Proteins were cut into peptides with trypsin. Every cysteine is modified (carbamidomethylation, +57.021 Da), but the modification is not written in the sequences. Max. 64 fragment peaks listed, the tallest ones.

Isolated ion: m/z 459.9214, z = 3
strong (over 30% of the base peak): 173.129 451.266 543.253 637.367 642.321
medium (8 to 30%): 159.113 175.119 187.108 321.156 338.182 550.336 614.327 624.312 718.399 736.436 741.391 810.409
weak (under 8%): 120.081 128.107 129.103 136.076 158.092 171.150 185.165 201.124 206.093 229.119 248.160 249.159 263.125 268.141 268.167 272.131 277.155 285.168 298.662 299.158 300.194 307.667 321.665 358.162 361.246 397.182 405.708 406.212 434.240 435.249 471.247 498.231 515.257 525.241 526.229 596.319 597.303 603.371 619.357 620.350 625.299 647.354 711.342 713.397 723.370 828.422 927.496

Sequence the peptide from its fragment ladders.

Taking the precursor at m/z 459.9214 with its charge of 3+, we get a neutral mass of 1376.742 Da.

In the y series, reading runs from the C-terminus and begins at water plus a proton (19.018):
y1 175.119: +156.101 = R
y2 338.182: +163.063 = Y
y3 451.266: +113.084 = L/I
y4 550.336: +99.070 = V
y5 637.367: +87.031 = S
y6 736.436: +99.069 = V
Taking the last y ion from MH+ leaves 641.31 = a stretch that the mass alone does not identify

Starting from a proton (1.007), the b series reads from the N-terminus:
b2 285.168: +284.161 = a gap that may be Q + R (this step gives no order)
b4 543.253: +258.085 = possibly E + E
b5 642.321: +99.068 = V
b6 741.391: +99.070 = V
b7 828.422: +87.031 = S
b8 927.496: +99.074 = V
Gap from the last b ion to MH+ - H2O: 432.24 = a stretch that the mass alone does not identify

Partial sequence: [284.161 Da][258.085 Da]VVSVLYR. Any L could be I.

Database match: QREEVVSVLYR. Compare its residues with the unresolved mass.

QR accounts for the 284.161 gap (calc. 284.160).
EE accounts for the 258.085 gap (calc. 258.085).
Total: 1376.741 Da calculated, 1376.742 Da from the precursor.

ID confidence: firm
Peaks accounted for: 136.076: Y immonium, 158.092: y1-NH3, 159.113: VS-CO internal, 175.119: y1, 187.108: VS internal, 201.124: EV-CO internal, 229.119: EV internal, 249.159: LY-CO internal, 263.125: b4-H2O++, 268.141: b2-NH3, 272.131: b4++, 277.155: LY internal, 285.168: b2, 300.194: SVL internal, 321.156: y2-NH3, 321.665: b5++, 338.182: y2, 358.162: EEV internal, 397.182: b3-NH3, 405.708: b7-H2O++, 434.240: y3-NH3, 451.266: y3, 515.257: a4, 525.241: b4-H2O, 526.229: b4-NH3, 543.253: b4, 550.336: y4, 614.327: a5, 619.357: y5-H2O, 624.312: b5-H2O, 625.299: b5-NH3, 637.367: y5, 642.321: b5, 713.397: a6, 736.436: y6, 741.391: b6, 810.409: b7-H2O, 828.422: b7, 927.496: b8